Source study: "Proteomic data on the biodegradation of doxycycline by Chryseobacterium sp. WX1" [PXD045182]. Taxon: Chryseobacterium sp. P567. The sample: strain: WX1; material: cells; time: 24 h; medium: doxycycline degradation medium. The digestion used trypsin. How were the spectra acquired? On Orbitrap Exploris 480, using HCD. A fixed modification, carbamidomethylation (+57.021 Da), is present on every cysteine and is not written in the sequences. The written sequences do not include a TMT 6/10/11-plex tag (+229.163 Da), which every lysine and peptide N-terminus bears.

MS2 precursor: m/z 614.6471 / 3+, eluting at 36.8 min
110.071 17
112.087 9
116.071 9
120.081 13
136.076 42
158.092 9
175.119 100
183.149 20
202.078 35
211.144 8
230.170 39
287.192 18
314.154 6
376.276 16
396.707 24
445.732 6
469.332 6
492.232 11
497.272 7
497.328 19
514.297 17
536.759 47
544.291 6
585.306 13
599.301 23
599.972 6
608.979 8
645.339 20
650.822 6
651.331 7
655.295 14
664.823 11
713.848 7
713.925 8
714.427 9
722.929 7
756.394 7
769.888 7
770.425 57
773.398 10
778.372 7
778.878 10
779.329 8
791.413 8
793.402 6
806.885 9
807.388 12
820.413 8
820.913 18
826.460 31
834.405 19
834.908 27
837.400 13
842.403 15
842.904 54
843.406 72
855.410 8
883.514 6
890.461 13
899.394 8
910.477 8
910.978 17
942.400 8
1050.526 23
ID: unidentified
Precursor neutral mass: 1840.919 Da